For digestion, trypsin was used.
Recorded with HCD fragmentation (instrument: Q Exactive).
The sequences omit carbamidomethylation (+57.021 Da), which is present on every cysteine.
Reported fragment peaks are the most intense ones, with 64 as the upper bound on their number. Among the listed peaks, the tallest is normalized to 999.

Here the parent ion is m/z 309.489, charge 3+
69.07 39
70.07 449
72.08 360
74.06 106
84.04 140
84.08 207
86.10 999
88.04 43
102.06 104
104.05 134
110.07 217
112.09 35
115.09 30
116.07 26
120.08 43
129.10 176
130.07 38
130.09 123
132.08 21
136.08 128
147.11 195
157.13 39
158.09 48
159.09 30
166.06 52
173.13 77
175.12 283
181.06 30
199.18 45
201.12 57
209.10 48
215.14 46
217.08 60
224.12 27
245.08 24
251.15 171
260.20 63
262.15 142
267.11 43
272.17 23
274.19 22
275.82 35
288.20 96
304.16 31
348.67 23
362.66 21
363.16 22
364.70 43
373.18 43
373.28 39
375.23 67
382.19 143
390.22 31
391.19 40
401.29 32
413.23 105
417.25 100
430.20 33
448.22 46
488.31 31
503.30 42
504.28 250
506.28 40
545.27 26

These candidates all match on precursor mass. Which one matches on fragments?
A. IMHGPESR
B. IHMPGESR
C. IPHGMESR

B, that is, IHMPGESR. Looking at matched b and y ions, we get 5 for A, 7 for B and 3 for C.

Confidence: 0.99
Peak labels: 175.12 (y1); 262.15 (y2); 391.19 (y3); 448.22 (y4); 545.27 (y5); 251.15 (b2); 382.19 (b3); 158.09 (y1-NH3); 373.18 (y3-H2O); 430.20 (y4-H2O); 217.08 (int(ES)); 70.07 (imm P); 84.04 (imm E-H2O); 86.10 (imm L/I); 102.06 (imm E); 104.05 (imm M); 110.07 (imm H); 112.09 (imm R-NH3)